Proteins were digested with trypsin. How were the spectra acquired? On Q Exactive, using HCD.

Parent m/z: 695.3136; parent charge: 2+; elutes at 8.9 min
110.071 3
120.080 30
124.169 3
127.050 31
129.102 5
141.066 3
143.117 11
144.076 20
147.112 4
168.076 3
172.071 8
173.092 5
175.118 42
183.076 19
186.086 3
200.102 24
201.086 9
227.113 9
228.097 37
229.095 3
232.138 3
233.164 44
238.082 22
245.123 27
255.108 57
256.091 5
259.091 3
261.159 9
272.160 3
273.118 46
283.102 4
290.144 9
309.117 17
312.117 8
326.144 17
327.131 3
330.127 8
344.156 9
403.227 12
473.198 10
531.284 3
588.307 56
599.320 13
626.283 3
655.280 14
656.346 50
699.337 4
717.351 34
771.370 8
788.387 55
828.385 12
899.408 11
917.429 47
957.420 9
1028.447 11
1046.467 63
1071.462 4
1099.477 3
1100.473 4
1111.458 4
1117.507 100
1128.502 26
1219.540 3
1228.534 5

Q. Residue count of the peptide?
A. The peptide has 12 residues.

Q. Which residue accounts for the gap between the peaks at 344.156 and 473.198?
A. That is a gap of 129.042, so it matches glutamate (E) (residue mass 129.043).

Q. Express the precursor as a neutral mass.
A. M = (m/z − 1.00728) × 2 = 1388.613 Da.

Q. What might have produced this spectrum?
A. (+57.02)-NTAEEAEGQLDR [strong, 85%]

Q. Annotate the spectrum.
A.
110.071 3 ?
120.080 30 ?
124.169 3 ?
127.050 31 ?
129.102 5 ?
141.066 3 ?
143.117 11 ?
144.076 20 a1
147.112 4 ?
168.076 3 ?
172.071 8 b1
173.092 5 internal TA
175.118 42 y1
183.076 19 internal AE-H2O
186.086 3 internal GQ
200.102 24 ?
201.086 9 internal AE
227.113 9 ?
228.097 37 ?
229.095 3 ?
232.138 3 ?
233.164 44 ?
238.082 22 ?
245.123 27 a2
255.108 57 b2-H2O
256.091 5 b2-NH3
259.091 3 internal EE
261.159 9 ?
272.160 3 ?
273.118 46 b2
283.102 4 ?
290.144 9 y2
309.117 17 ?
312.117 8 internal AEE-H2O
326.144 17 b3-H2O
327.131 3 b3-NH3
330.127 8 internal AEE
344.156 9 b3
403.227 12 y3
473.198 10 b4
531.284 3 y4
588.307 56 y5
599.320 13 ?
626.283 3 ?
655.280 14 ?
656.346 50 ?
699.337 4 y6-H2O
717.351 34 y6
771.370 8 ?
788.387 55 y7
828.385 12 ?
899.408 11 ?
917.429 47 y8
957.420 9 ?
1028.447 11 ?
1046.467 63 y9
1071.462 4 ?
1099.477 3 ?
1100.473 4 b10
1111.458 4 ?
1117.507 100 y10
1128.502 26 ?
1219.540 3 ?
1228.534 5 ?

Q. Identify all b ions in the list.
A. b1, b2, b3, b4 and b10.

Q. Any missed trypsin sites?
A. Missed cleavages: none.

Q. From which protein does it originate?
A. Myosin-2 heavy chain (mhcA, P08799, Dictyostelium discoideum), residues 1381 to 1392.

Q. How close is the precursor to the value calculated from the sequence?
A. We calculate m/z 695.3157, so the error is -3.0 ppm.